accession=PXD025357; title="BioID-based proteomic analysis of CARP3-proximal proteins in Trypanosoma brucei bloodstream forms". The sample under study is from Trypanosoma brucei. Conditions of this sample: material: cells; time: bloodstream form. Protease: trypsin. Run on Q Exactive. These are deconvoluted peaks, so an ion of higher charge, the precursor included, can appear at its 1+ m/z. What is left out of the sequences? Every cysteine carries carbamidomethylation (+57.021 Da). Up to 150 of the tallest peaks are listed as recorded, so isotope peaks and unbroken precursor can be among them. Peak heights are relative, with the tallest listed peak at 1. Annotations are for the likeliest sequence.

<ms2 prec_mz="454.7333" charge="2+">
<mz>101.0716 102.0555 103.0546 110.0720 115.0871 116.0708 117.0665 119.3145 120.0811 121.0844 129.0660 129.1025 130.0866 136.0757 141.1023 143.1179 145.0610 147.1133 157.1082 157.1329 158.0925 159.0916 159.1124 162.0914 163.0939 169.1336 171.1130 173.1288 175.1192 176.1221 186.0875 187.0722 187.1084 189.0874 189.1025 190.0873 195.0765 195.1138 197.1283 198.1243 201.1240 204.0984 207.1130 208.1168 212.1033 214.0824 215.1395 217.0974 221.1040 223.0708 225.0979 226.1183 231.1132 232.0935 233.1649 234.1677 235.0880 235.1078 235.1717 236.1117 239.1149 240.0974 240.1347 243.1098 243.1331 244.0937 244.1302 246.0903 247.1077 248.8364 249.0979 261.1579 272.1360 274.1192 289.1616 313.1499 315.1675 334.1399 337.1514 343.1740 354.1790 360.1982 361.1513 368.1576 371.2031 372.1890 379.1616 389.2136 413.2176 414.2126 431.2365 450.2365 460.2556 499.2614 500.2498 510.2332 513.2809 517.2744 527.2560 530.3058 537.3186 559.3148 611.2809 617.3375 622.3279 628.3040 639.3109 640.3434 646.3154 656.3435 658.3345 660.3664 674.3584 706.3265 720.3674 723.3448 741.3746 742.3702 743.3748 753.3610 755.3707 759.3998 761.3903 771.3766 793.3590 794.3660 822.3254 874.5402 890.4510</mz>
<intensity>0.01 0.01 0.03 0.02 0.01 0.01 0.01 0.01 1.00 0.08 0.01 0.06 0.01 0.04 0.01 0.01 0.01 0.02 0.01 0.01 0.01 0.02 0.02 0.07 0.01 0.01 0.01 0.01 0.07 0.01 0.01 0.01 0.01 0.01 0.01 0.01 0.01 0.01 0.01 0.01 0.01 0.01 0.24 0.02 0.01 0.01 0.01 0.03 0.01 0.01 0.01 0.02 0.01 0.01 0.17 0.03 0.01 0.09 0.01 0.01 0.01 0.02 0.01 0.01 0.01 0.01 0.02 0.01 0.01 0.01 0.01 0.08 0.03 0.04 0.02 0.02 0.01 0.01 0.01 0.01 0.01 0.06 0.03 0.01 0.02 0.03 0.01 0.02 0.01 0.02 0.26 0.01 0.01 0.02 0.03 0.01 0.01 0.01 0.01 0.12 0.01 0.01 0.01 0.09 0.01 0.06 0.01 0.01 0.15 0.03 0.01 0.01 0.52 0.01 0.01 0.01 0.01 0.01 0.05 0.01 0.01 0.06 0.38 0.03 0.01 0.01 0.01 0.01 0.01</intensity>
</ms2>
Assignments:
* 120.08 = imm(F)
* 674.36 = y7+
* 761.39 = y8+
* 431.24 = y4+
* 207.11 = a2+
* 530.31 = y5+
* 235.11 = b2+
* 617.34 = y6+
* 121.08 = imm(F) 13C
* 175.12 = y1+
* 360.20 = y3+
* 743.37 = y8-H2O+
* 274.12 = b3-H2O+
* 217.10 = b2-H2O+
* 361.15 = b4-H2O+
* 272.14 = y2-NH3+
* 656.34 = y7-H2O+
* 208.12 = a2+ 13C
* 226.12 = internal-GSV-H2O
* 289.16 = y2+
* 414.21 = y4-NH3+
* 244.13 = internal-GSV
* 159.11 = internal-SV-CO
* 343.17 = y3-NH3+
* 145.06 = internal-SG
* 236.11 = b2+ 13C
* 232.09 = internal-SGS
* 171.11 = internal-VA
* 158.09 = y1-NH3+
* 379.16 = b4+
* 186.09 = internal-AN
* 214.08 = internal-SGS-H2O
* 187.11 = internal-SV
* 315.17 = internal-GSVA
* 176.12 = y1+ 13C
* 143.12 = internal-VA-CO
* 513.28 = y5-NH3+
* 157.11 = y1-H2O+
* 117.07 = internal-SG-CO
Proposed peptide: FSGSVAANR - high, 99%
Modifications: none
Molecular formula: C38H61N13O13
Calculated mass: 907.4512 Da
Bond coverage: 8 of 8
From protein: 60S ribosomal protein L35A, putative (Tb04.1H19.150, Q584G9)
Position in protein: 7-15
Precursor neutral mass: 907.452 Da